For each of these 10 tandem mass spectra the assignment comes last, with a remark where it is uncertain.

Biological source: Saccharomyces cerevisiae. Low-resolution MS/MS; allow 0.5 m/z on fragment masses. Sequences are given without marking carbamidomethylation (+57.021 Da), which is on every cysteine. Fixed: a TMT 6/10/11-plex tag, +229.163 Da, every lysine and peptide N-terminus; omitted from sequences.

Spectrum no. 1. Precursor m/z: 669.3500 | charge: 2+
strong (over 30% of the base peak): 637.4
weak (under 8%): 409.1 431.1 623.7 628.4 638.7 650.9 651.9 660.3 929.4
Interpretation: no peptide assigned

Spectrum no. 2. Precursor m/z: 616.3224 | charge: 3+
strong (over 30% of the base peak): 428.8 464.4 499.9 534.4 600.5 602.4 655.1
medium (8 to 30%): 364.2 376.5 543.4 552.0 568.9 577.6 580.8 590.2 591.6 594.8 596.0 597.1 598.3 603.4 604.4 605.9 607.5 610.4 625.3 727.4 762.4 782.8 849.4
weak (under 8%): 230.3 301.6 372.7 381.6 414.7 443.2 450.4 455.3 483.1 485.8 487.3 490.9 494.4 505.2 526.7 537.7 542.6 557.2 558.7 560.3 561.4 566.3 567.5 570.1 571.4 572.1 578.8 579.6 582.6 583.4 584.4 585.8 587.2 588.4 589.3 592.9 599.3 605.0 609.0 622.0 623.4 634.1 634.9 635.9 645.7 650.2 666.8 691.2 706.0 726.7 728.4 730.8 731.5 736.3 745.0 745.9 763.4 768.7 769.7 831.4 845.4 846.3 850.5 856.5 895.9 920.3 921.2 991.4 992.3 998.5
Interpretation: NVFHEAASCPEK
Certainty: 0.99
Other contenders: none
Elemental formula: C75[13C]8H129N19[15N]2O24S
Share of listed intensity explained: 51%
From protein: Phosphate system positive regulatory protein PHO81 (PHO81, P17442)
Peak assignments: b4(2+) at 364.2; y1 at 376.5; b5(2+) at 428.8; b2 at 443.2; b6(2+) at 464.4; b7(2+) at 499.9; y2 at 505.2; b8-18(2+) at 534.4; b8(2+) at 543.4; y8-18(2+) at 552.0; b3 at 590.2; y3 at 602.4; y3 13C at 603.4; prec-18(3+) at 610.4; b4 at 727.4; b4 13C at 728.4; y4 at 762.4; y4 13C at 763.4; y5 at 849.4; y5 13C at 850.5; b5 at 856.5; b7 at 998.5

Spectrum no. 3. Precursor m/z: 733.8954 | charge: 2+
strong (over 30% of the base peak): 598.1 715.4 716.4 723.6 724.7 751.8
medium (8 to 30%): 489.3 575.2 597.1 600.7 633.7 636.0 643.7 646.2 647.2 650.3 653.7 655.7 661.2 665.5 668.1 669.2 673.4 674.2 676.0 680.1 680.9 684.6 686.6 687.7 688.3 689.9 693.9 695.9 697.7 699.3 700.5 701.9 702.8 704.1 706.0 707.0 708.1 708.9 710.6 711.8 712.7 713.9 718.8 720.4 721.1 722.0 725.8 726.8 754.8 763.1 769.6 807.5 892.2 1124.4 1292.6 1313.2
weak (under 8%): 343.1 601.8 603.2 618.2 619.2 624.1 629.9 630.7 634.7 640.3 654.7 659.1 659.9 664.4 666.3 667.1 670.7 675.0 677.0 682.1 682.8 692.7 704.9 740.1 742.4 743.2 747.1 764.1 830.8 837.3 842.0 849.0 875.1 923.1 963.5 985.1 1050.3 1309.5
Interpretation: unassigned

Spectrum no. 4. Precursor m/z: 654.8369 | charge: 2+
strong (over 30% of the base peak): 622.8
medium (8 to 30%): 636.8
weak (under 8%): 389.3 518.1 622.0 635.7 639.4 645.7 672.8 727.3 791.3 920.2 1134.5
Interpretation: no peptide assigned

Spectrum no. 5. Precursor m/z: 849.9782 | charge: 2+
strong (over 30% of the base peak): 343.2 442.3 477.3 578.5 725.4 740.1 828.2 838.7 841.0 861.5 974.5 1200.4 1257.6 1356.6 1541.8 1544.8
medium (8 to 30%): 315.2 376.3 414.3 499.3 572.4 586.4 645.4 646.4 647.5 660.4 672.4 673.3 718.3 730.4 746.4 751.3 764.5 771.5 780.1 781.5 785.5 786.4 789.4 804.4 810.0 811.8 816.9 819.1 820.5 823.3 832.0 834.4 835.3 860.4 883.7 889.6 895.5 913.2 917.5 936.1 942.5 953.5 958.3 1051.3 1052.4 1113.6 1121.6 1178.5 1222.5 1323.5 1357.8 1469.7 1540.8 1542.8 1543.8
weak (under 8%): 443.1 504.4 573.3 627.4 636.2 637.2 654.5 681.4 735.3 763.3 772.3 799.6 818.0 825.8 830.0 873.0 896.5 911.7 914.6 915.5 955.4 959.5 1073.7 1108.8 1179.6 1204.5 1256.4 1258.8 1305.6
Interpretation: IVGSCDIFTTK
Certainty: 0.99
Other contenders: none
Elemental formula: C70[13C]8H129N15[15N]2O22S
Share of listed intensity explained: 50%
From protein: Repressor of RNA polymerase III transcription MAF1 (MAF1, P41910)
Peak assignments: a1 at 315.2; b1 at 343.2; y1 at 376.3; a2 at 414.3; b2 at 442.3; b2 13C at 443.1; y2 at 477.3; b3 at 499.3; y3 at 578.5; b4 at 586.4; y4 at 725.4; b5 at 746.4; y5-18 at 820.5; y5 at 838.7; prec-18(2+) at 841.0; b6 at 861.5; y6 at 953.5; b7 at 974.5; y7 at 1113.6; b8 at 1121.6; y8 at 1200.4; b9-18 at 1204.5; b9 at 1222.5; y9 at 1257.6; y9 13C at 1258.8; b10-18 at 1305.6; b10 at 1323.5; y10 at 1356.6; y10 13C at 1357.8

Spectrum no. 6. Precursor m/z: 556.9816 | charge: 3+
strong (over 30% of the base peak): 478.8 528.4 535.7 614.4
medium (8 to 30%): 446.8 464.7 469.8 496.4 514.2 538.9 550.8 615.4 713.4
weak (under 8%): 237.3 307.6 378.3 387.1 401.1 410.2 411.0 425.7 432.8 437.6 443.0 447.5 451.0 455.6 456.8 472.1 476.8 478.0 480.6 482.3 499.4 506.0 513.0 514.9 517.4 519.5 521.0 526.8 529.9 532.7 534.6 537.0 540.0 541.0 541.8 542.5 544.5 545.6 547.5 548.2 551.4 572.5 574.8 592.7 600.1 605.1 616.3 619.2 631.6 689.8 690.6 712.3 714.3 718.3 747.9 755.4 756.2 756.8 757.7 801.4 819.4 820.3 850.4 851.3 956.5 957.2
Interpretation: IEM(+15.99)VTHVPSALAR
Certainty: 0.99
Other contenders: none
Elemental formula: C70[13C]4H126N19[15N]O21S
Share of listed intensity explained: 55%
From protein: GPI transamidase component GPI16 (GPI16, P38875)
Peak assignments: y8(2+) at 425.7; b6-18(2+) at 469.8; b6(2+) at 478.8; b7(2+) at 528.4; y6 at 614.4; y6 13C at 615.4; b11(2+) at 712.3; y7 at 713.4; y7 13C at 714.3; b4 at 718.3; b12(2+) at 747.9; b5 at 819.4; b5 13C at 820.3; y8 at 850.4; y8 13C at 851.3

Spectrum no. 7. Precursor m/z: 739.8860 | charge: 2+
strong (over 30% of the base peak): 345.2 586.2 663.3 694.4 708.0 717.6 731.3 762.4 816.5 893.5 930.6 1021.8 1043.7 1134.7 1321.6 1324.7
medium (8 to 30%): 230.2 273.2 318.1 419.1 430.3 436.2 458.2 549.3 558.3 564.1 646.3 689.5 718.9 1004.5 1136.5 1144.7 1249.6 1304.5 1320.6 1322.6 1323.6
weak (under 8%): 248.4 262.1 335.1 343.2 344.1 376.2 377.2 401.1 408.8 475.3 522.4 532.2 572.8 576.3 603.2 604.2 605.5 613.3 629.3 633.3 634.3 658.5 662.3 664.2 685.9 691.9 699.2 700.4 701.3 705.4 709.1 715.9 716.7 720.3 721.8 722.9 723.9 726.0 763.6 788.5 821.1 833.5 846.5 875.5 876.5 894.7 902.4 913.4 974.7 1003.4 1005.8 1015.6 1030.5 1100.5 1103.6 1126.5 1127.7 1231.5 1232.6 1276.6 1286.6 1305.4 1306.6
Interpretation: DLQMVNITCR
Certainty: 0.99
Other contenders: none
Elemental formula: C58[13C]4H108N17[15N]O19S2
Share of listed intensity explained: 61%
From protein: Prohibitin-2 (PHB2, P50085)
Peak assignments: y2-17 at 318.1; y2 at 335.1; b1 at 345.2; y3-17 at 419.1; a2 at 430.3; y3 at 436.2; b2 at 458.2; y4-17 at 532.2; y4 at 549.3; a3 at 558.3; b3 at 586.2; y5-17 at 646.3; y5 at 663.3; y5 13C at 664.2; a4 at 689.5; b4-17 at 700.4; b4 at 717.6; prec-18(2+) at 731.3; y6 at 762.4; b5 at 816.5; y7-18 at 875.5; y7 at 893.5; b6-17 at 913.4; b6 at 930.6; y8-17 at 1004.5; y8 at 1021.8; b7 at 1043.7; y9 at 1134.7; b8 at 1144.7; b9-18 at 1286.6; b9 at 1304.5; b9 13C at 1305.4

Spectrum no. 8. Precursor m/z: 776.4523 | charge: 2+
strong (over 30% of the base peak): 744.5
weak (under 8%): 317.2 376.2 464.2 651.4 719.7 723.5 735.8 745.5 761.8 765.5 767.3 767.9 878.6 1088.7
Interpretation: no confident match

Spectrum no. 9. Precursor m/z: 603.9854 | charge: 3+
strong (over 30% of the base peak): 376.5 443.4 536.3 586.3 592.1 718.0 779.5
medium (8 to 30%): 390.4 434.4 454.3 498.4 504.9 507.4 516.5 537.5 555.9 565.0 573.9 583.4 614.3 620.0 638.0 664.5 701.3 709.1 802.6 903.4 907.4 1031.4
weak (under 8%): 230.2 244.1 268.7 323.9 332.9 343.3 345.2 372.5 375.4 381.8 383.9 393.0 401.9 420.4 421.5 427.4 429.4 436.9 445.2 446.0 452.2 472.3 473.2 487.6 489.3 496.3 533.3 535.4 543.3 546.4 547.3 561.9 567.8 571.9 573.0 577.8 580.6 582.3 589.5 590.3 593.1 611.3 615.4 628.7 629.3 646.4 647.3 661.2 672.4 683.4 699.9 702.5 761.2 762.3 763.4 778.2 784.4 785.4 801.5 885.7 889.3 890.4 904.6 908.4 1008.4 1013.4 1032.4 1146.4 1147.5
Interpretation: IEAASTTQDQCK
Certainty: 0.99
Other contenders: none
Elemental formula: C69[13C]8H130N18[15N]2O27S
Share of listed intensity explained: 58%
From protein: DNA-directed RNA polymerases I, II, and III subunit RPABC3 (RPB8, P20436)
Peak assignments: y1 at 376.5; y4(2+) at 390.4; b7-18(2+) at 443.4; b7(2+) at 452.2; b2-18 or y5(2+) at 454.3; b2 at 472.3; y6(2+) at 504.9; b8-18(2+) at 507.4; b8(2+) at 516.5; y2 at 536.3; y2 13C at 537.5; b3 at 543.3; b9-18(2+) at 565.0; b9(2+) at 573.9; b4 at 614.3; b4 13C at 615.4; b10(2+) at 638.0; y3-18 at 646.4; y3 at 664.5; b5 at 701.3; b11-18(2+) at 709.1; b11(2+) at 718.0; y4 at 779.5; b6 at 802.6; y5-17 at 890.4; b7 at 903.4; y5 at 907.4; y5 13C at 908.4; b8 at 1031.4; b8 13C at 1032.4

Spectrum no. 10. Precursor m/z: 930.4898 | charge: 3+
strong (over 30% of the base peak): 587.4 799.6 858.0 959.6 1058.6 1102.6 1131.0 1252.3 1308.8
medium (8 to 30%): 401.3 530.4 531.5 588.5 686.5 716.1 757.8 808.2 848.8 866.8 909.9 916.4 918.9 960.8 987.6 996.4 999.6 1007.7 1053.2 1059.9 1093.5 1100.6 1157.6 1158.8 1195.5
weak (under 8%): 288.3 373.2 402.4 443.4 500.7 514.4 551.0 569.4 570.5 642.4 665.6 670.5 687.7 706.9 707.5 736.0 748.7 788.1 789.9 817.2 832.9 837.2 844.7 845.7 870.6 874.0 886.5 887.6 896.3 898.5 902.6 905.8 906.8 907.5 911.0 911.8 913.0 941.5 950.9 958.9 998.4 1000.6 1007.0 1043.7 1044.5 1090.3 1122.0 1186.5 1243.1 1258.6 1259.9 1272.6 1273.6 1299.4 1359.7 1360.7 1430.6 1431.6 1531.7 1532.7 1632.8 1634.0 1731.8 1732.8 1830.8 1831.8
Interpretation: AAAAQDEITGDGTTTVVCLVGELLR
Certainty: 0.99
Other contenders: none
Elemental formula: C115[13C]4H202N31[15N]O42S
Share of listed intensity explained: 43%
From protein: T-complex protein 1 subunit zeta (CCT6, P39079)
Peak assignments: y2 at 288.3; y3 at 401.3; y3 13C at 402.4; b3 at 443.4; b4 at 514.4; y4 at 530.4; y4 13C at 531.5; y5-18 at 569.4; y5 at 587.4; y5 13C at 588.5; b5 at 642.4; b12(2+) at 665.6; y6 at 686.5; b13-18(2+) at 706.9; b13(2+) at 716.1; y7 at 799.6; y15-18(2+) or b15-18(2+) at 808.2; y16(2+) at 845.7; b16(2+) at 866.8; b7 at 886.5; b7 13C at 887.6; b17(2+) at 916.4; y8 at 959.6; y8 13C at 960.8; b18(2+) at 996.4; b8 at 999.6; b8 13C at 1000.6; y9 at 1058.6; b9 at 1100.6; b21(2+) at 1131.0; b10 or y10 at 1157.6; b22(2+) at 1195.5; b11 at 1272.6; b11 13C at 1273.6; b14 at 1531.7; b14 13C at 1532.7